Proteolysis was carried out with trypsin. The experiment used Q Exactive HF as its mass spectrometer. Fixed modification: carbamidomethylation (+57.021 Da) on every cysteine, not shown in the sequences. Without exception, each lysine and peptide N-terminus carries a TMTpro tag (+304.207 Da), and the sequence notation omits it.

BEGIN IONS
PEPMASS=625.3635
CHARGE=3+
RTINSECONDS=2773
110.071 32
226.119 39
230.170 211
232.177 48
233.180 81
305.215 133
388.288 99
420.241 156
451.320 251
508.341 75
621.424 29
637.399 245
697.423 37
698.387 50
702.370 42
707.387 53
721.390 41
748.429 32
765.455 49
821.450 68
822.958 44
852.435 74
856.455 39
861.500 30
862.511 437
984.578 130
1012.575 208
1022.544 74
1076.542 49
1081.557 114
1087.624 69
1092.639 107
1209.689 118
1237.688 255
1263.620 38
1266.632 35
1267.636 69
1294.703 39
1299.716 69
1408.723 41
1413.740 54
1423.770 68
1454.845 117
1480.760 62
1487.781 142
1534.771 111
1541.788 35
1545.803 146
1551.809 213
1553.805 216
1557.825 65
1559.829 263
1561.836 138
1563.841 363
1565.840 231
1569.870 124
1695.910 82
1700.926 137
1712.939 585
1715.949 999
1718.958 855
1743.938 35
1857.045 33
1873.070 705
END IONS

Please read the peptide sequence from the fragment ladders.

Precursor m/z 625.3635 at 3+ works out to 1873.069 Da neutral mass.

y fragments, read from the C-terminus, starting with one water and one proton (19.018):
y1 451.320: +432.302 = K(+304.21)
y2 637.399: +186.079 = W
y3 765.455: +128.056 = Q
y4 862.511: +97.056 = P
y5 1022.544: +160.033 = C(+57.02)
y6 1454.845: +432.301 = K(+304.21)
Intact peptide (MH+) less the final y ion: 419.23 = D with the terminal +304.21

b ions, from the N-terminus, starting at a proton (1.007):
b1 420.241: +419.234 = D with the terminal +304.21
b3 1012.575: +592.334 = maybe C(+57.02) + K(+304.21); order not shown
b5 1237.688: +225.113 = maybe P + Q; order not shown
b6 1423.770: +186.082 = W
Last b -> MH+ - H2O (whole peptide): 432.30 = K(+304.21)

Sequence matched: DKCPQWK (theoretical mass 1873.070 Da).

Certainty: high, 99%
Identified fragments: 305.215: intact tag | 420.241: b1+ | 451.320: y1+ | 637.399: y2+ | 748.429: y3-NH3+ | 765.455: y3+ | 862.511: y4+ | 984.578: a3+ | 1012.575: b3+ | 1022.544: y5+ | 1209.689: a5+ | 1237.688: b5+ | 1423.770: b6+ | 1454.845: y6+